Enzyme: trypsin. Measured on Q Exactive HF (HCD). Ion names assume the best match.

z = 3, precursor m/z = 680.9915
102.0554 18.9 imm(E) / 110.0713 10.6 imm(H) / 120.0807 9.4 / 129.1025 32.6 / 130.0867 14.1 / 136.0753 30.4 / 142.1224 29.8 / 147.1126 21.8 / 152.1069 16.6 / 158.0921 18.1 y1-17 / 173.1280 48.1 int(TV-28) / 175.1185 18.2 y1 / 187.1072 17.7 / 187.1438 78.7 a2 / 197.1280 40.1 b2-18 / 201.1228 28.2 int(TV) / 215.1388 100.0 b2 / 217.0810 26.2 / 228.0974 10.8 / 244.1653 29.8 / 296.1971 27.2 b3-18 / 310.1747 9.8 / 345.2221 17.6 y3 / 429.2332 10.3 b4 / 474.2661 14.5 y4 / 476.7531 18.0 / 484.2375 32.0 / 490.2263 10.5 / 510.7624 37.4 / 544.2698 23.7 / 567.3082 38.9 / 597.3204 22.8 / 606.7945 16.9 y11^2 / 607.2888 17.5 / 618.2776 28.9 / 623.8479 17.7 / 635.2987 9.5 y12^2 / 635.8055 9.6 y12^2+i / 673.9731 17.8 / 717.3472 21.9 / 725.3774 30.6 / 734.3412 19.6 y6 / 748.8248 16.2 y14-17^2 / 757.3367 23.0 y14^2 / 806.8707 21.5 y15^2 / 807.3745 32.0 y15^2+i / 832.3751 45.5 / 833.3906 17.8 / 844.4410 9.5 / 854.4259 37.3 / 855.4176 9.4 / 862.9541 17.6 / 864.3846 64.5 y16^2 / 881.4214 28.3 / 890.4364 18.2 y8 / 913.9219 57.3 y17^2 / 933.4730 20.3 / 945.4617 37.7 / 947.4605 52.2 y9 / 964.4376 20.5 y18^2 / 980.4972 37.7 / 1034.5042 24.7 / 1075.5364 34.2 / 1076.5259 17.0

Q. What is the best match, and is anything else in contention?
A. LTVDVEDGHQGGVMEELGR
Estimated confidence: 0.99
Could also be: none found

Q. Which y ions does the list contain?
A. y1, y3, y4, y6, y8, y9, y11, y12, y14, y15, y16, y17 and y18.

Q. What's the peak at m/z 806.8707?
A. m/z 806.8707 is y15^2: the last 15 residues (VEDGHQGGVMEELGR), charge 2+.

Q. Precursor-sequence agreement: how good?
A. theoretical_mz=680.9933; error=-2.7 ppm.

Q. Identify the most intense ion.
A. m/z 215.1388 = b2; the first 2 residues (LT), charge 1+.